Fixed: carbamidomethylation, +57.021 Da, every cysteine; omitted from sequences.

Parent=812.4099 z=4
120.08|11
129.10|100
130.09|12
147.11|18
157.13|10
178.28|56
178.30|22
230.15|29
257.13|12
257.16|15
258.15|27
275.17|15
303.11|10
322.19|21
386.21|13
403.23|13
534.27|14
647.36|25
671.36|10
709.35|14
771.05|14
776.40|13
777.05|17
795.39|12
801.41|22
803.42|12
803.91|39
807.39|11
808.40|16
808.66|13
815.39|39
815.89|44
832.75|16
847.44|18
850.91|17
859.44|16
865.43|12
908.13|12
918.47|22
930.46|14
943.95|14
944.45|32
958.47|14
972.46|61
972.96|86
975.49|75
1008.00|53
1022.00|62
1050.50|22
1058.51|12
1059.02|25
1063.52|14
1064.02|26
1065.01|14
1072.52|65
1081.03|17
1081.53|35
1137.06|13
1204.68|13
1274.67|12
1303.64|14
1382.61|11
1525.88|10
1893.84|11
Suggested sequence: IASGRPYNPSMSRPDAWGVTKGAAELMQQK [0.99]
Mods: none
Molecular formula: C140H224N42O43S2
Calculated mass: 3245.6074 Da
Precursor error: +1.0 ppm
Backbone bonds with an ion: 17 of 29
Protein: Betaine--homocysteine S-methyltransferase 1 (Bhmt, O35490)
Protein positions: 357-386
Measured neutral mass: 3245.610 Da
Explained peaks: y1 147.11; y2 275.17; y3 403.23; y4 534.27; y5 647.36; y6 776.40; y7 847.44; y8 918.47; y9 975.49; b8 859.44; b13++ 709.35; b15++ 815.39; b16++ 850.91; b17++ 943.95; b18++ 972.46; b19++ 1022.00; b20++ 1072.52; b22+++ 777.05; y1-H2O 129.10; y1-NH3 130.09; y2-H2O 257.16; y2-NH3 258.15; y3-NH3 386.21; y9-NH3 958.47; y21-H2O++ 1137.06; b20-H2O++ 1063.52; a2 157.13; int. TK 230.15; int. QQ 257.13; b15++ iso1 815.89; b18++ iso1 972.96; b20-H2O++ iso1 1064.02

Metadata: The sample is from Mus musculus. Recorded for this sample: material: chromatoid body from testis; genotype: Smg6 germ-cell conditional knockout (Ngn3-Cre); extract: DDX4 immunoprecipitation (chromatoid body isolation). Protein cleavage by trypsin. Recorded with HCD fragmentation (instrument: LTQ Orbitrap Elite).